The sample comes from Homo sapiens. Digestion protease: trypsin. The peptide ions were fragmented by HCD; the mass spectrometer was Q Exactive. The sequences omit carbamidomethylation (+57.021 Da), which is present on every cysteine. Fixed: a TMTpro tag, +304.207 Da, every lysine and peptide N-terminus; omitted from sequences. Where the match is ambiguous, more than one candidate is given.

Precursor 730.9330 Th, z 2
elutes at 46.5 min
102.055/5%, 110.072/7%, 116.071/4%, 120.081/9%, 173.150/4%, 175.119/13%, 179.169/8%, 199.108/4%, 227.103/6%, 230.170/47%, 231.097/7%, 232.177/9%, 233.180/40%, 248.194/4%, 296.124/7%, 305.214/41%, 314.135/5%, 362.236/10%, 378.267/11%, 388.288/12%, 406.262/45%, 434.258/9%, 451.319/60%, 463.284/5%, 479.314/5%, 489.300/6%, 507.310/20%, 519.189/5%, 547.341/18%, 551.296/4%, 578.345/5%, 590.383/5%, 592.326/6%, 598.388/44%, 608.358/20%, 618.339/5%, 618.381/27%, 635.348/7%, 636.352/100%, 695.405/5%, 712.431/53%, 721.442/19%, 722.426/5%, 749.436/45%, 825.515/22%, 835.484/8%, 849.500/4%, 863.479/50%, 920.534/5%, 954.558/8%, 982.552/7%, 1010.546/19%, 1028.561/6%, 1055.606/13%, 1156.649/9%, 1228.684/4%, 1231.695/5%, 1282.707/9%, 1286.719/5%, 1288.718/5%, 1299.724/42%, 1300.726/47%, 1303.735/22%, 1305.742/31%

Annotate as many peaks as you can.
mz,ion
451.319,y1+
598.388,y2+
712.431,y3+
825.515,y4+
954.558,y5+
1055.606,y6+
406.262,b1+
507.310,b2+
636.352,b3+
749.436,b4+
863.479,b5+
1010.546,b6+
695.405,y3-NH3+
489.300,b2-H2O+
618.339,b3-H2O+
378.267,a1+
479.314,a2+
608.358,a3+
721.442,a4+
835.484,a5+
982.552,a6+
722.426,precursor-NH3++
231.097,internal TE
102.055,imm(E)
120.081,imm(F)
305.214,intact tag

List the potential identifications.
1. TTEINFK	0.99